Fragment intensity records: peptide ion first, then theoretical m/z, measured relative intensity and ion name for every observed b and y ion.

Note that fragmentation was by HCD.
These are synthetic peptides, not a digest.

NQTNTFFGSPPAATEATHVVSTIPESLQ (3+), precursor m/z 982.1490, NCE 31
Mz 147.0764, rel 64, id y1
Mz 243.1088, rel 22, id b2
Mz 260.1605, rel 16, id y2
Mz 344.1565, rel 8, id b3
Mz 347.1925, rel 8, id y3
Mz 559.2471, rel 10, id b5
Mz 573.2878, rel 100, id y5
Mz 686.3719, rel 6, id y6
Mz 706.3155, rel 8, id b6
Mz 853.3839, rel 3, id b7
Mz 997.4374, rel 6, id b9
Mz 1035.9976, rel 2, id b20²⁺

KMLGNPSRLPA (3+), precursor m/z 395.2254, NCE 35
Mz 187.1077, rel 71, id y2
Mz 260.1427, rel 9, id b2
Mz 300.1918, rel 5, id y3
Mz 320.6925, rel 84, id y6²⁺
Mz 373.2268, rel 15, id b3
Mz 430.2483, rel 28, id b4
Mz 442.7422, rel 18, id b8²⁺
Mz 456.2929, rel 30, id y4
Mz 499.2842, rel 13, id b9²⁺
Mz 543.3250, rel 100, id y5
Mz 640.3777, rel 66, id y6

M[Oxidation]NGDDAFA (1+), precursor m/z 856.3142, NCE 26
Mz 237.1234, rel 11, id y2
Mz 262.0856, rel 53, id b2
Mz 308.1605, rel 3, id y3
Mz 319.1071, rel 24, id b3
Mz 434.1340, rel 66, id b4
Mz 549.1609, rel 88, id b5
Mz 595.2358, rel 11, id y6
Mz 620.1981, rel 100, id b6
Mz 709.2787, rel 4, id y7
Mz 767.2665, rel 60, id b7

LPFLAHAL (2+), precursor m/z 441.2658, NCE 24
Mz 132.1019, rel 1, id y1
Mz 203.1390, rel 3, id y2
Mz 211.1441, rel 8, id b2
Mz 336.1974, rel 4, id y6²⁺
Mz 340.1979, rel 7, id y3
Mz 340.2000, rel 7, id b6²⁺
Mz 358.2125, rel 3, id b3
Mz 375.7185, rel 7, id b7²⁺
Mz 384.7238, rel 100, id y7²⁺
Mz 411.2350, rel 5, id y4
Mz 471.2966, rel 1, id b4
Mz 524.3191, rel 7, id y5
Mz 542.3337, rel 1, id b5
Mz 671.3875, rel 22, id y6
Mz 679.3926, rel 2, id b6
Mz 750.4297, rel 1, id b7
Mz 768.4403, rel 16, id y7

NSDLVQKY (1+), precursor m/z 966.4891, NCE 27
Mz 202.0822, rel 21, id b2
Mz 310.1761, rel 24, id y2
Mz 317.1092, rel 45, id b3
Mz 430.1932, rel 100, id b4
Mz 438.2347, rel 44, id y3
Mz 529.2617, rel 70, id b5
Mz 537.3031, rel 22, id y4
Mz 650.3872, rel 19, id y5
Mz 657.3203, rel 32, id b6
Mz 765.4141, rel 9, id y6
Mz 785.4152, rel 7, id b7

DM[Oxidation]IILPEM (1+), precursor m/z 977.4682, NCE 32
Mz 263.0696, rel 54, id b2
Mz 279.1009, rel 2, id y2
Mz 376.1537, rel 100, id y3
Mz 489.2377, rel 30, id y4
Mz 489.2378, rel 30, id b4
Mz 602.3218, rel 1, id y5

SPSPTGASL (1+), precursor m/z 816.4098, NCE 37
Mz 185.0921, rel 100, id b2
Mz 219.1339, rel 48, id y2
Mz 272.1241, rel 46, id b3
Mz 290.1711, rel 4, id y3
Mz 347.1925, rel 5, id y4
Mz 369.1768, rel 17, id b4
Mz 448.2402, rel 9, id y5
Mz 470.2245, rel 7, id b5
Mz 545.2930, rel 84, id y6
Mz 598.2831, rel 16, id b7
Mz 632.3250, rel 5, id y7
Mz 685.3151, rel 4, id b8
Mz 729.3777, rel 6, id y8

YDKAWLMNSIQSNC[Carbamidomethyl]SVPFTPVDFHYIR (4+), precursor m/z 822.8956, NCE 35
Mz 175.1190, rel 27, id y1
Mz 279.0975, rel 6, id b2
Mz 288.2030, rel 9, id y2
Mz 294.6663, rel 5, id y4²⁺
Mz 368.2005, rel 5, id y5²⁺
Mz 407.1925, rel 6, id b3
Mz 425.7140, rel 4, id y6²⁺
Mz 451.2664, rel 20, id y3
Mz 475.2481, rel 5, id y7²⁺
Mz 478.2296, rel 17, id b4
Mz 523.7745, rel 32, id y8²⁺
Mz 574.2984, rel 13, id y9²⁺
Mz 588.3253, rel 18, id y4
Mz 664.3090, rel 15, id b5
Mz 696.3589, rel 11, id y11²⁺
Mz 735.3937, rel 62, id y5
Mz 776.3666, rel 4, id b13²⁺
Mz 777.3930, rel 18, id b6
Mz 850.4206, rel 30, id y6
Mz 908.4335, rel 10, id b7
Mz 949.4890, rel 14, id y7
Mz 1022.4764, rel 8, id b8
Mz 1046.5417, rel 100, id y8
Mz 1109.5084, rel 8, id b9
Mz 1147.5895, rel 23, id y9
Mz 1222.5925, rel 5, id b10
Mz 1294.6578, rel 10, id y10
Mz 1391.7107, rel 56, id y11

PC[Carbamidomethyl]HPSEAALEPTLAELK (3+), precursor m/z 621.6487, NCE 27
Mz 147.1128, rel 2, id y1
Mz 258.0907, rel 1, id b2
Mz 260.1969, rel 6, id y2
Mz 290.1208, rel 1, id b5²⁺
Mz 354.6421, rel 9, id b6²⁺
Mz 386.2342, rel 47, id y7²⁺
Mz 389.2395, rel 3, id y3
Mz 390.1607, rel 41, id b7²⁺
Mz 395.1496, rel 7, id b3
Mz 425.6793, rel 54, id b8²⁺
Mz 460.2766, rel 7, id y4
Mz 482.2213, rel 19, id b9²⁺
Mz 546.7426, rel 20, id b10²⁺
Mz 573.3607, rel 7, id y5
Mz 579.2344, rel 1, id b5
Mz 674.4083, rel 8, id y6
Mz 708.2770, rel 4, id b6
Mz 771.4611, rel 100, id y7
Mz 779.3141, rel 13, id b7
Mz 850.3512, rel 46, id b8
Mz 900.5037, rel 23, id y8
Mz 963.4353, rel 21, id b9
Mz 1013.5878, rel 11, id y9
Mz 1084.6249, rel 4, id y10
Mz 1092.4779, rel 18, id b10

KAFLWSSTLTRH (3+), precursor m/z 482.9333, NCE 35
Mz 156.0768, rel 47, id y1
Mz 200.1394, rel 7, id b2
Mz 207.1164, rel 5, id y3²⁺
Mz 263.6584, rel 18, id y4²⁺
Mz 312.1779, rel 15, id y2
Mz 314.1823, rel 15, id y5²⁺
Mz 323.6892, rel 12, id b5²⁺
Mz 347.2078, rel 10, id b3
Mz 357.6983, rel 13, id y6²⁺
Mz 401.2143, rel 8, id y7²⁺
Mz 413.2256, rel 100, id y3
Mz 460.2918, rel 57, id b4
Mz 494.2540, rel 9, id y8²⁺
Mz 526.3096, rel 93, id y4
Mz 550.7960, rel 4, id y9²⁺
Mz 624.3302, rel 2, id y10²⁺
Mz 627.3573, rel 68, id y5
Mz 646.3615, rel 29, id b11²⁺
Mz 646.3712, rel 29, id b5
Mz 659.8488, rel 4, id y11²⁺
Mz 714.3893, rel 67, id y6
Mz 733.4032, rel 10, id b6
Mz 801.4213, rel 69, id y7
Mz 820.4352, rel 6, id b7
Mz 921.4828, rel 5, id b8
Mz 987.5007, rel 19, id y8
Mz 1100.5847, rel 4, id y9

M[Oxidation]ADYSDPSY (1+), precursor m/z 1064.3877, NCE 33
Mz 182.0812, rel 4, id y1
Mz 219.0798, rel 93, id b2
Mz 269.1132, rel 21, id y2
Mz 334.1067, rel 100, id b3
Mz 366.1660, rel 62, id y3
Mz 481.1929, rel 7, id y4
Mz 497.1701, rel 19, id b4
Mz 584.2021, rel 6, id b5
Mz 699.2290, rel 7, id b6

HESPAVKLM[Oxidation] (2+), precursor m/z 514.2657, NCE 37
Mz 166.0532, rel 45, id y1
Mz 267.1088, rel 100, id b2
Mz 279.1373, rel 34, id y2
Mz 337.6989, rel 3, id y6²⁺
Mz 354.1408, rel 27, id b3
Mz 407.2323, rel 46, id y3
Mz 431.7427, rel 9, id b8²⁺
Mz 451.1936, rel 1, id b4
Mz 506.3007, rel 14, id y4
Mz 522.2307, rel 23, id b5
Mz 577.3378, rel 4, id y5
Mz 621.2991, rel 36, id b6
Mz 674.3906, rel 19, id y6
Mz 749.3940, rel 7, id b7
Mz 761.4226, rel 18, id y7
Mz 862.4781, rel 1, id b8
Mz 890.4652, rel 4, id y8

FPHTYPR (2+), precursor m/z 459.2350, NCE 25
Mz 175.1190, rel 1, id y1
Mz 245.1284, rel 5, id b2
Mz 272.1717, rel 1, id y2
Mz 337.1745, rel 100, id y5²⁺
Mz 382.1874, rel 3, id b3
Mz 385.7008, rel 26, id y6²⁺
Mz 435.2350, rel 4, id y3
Mz 483.2350, rel 1, id b4
Mz 536.2827, rel 13, id y4
Mz 646.2984, rel 1, id b5
Mz 673.3416, rel 15, id y5
Mz 770.3944, rel 2, id y6